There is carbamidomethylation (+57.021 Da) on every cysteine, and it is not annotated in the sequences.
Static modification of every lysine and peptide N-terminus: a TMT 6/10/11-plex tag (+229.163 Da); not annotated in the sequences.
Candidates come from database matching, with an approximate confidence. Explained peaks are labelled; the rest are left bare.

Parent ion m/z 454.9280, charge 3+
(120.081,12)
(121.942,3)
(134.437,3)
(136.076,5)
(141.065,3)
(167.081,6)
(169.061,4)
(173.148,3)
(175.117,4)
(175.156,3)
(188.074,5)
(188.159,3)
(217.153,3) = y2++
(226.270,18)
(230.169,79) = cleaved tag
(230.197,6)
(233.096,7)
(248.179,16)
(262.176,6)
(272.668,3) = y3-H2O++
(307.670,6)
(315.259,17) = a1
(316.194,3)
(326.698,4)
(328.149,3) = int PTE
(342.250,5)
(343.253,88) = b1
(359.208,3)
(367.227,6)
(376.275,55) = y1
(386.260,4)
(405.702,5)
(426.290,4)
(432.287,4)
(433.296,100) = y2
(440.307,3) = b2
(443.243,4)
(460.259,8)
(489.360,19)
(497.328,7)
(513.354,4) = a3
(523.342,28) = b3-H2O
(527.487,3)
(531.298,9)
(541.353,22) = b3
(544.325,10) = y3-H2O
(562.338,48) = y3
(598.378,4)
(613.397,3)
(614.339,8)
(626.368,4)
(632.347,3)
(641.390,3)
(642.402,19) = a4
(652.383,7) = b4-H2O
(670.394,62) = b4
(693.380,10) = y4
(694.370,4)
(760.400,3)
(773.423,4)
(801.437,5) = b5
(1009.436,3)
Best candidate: LPTEMEGK (confidence 99%)
Matched intensity: 70%
Backbone bonds with an ion: 7 of 7
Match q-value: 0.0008
From protein: Probable tRNA(His) guanylyltransferase (THG1L, Q9NWX6)
Position in protein: 256-263
Order not fixed by the main ion series: none

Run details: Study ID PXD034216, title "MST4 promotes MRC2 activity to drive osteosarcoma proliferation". The sample comes from Homo sapiens. Experimental condition: strain: SaOS-2; material: osteosarcoma cells; tmt mix: MST4 overexpression and empty vector control, three replicates each. Digestion: trypsin. Data were collected with HCD fragmentation on Orbitrap Fusion.